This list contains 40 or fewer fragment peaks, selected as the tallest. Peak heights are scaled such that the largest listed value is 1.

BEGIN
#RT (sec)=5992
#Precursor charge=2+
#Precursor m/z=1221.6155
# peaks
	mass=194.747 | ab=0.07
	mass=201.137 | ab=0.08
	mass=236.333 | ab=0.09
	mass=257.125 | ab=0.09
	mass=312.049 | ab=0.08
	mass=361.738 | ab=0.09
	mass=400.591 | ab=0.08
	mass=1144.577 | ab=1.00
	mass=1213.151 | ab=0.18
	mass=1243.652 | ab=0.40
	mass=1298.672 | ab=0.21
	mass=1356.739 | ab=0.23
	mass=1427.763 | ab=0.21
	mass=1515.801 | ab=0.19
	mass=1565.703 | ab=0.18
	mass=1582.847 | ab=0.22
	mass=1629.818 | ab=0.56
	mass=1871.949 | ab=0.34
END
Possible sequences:
1) AEQQLDKDSAIVPVYYYVNAR, 90%
Modifications: none
Elemental formula: C110H168N28O35
Error: -2.6 ppm
Share of listed intensity explained: 63%
Bonds covered: 5 of 20
Stretches of unproven order: A1-K7, D8-S9, P13-R21
Assigned peaks:
int QQ: 257.13
y9: 1144.58
y10: 1243.65
b12: 1298.67
y11: 1356.74
y12: 1427.76
y14: 1629.82

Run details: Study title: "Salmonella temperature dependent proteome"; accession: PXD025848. organism=Salmonella enterica subsp. enterica serovar Typhimurium str. 14028S. The study examines how Salmonella Typhimurium adapts its proteome to growth outside the host, combining nutrient-rich (LB) or minimal (PCN) medium with growth temperatures from 8 °C to 37 °C. Whole-cell lysates of wild-type cultures at late-log phase were analysed by label-free quantification, with three biological replicates per condition. Each lower temperature was compared with 37 °C in the same medium. Recorded for this sample: strain: 14028s (NCTC 12023); genotype: wild type; material: whole cell lysate; treatment: growth temperature 20 °C; medium: LB medium. Proteins were cut into peptides with trypsin. Measured on Q Exactive.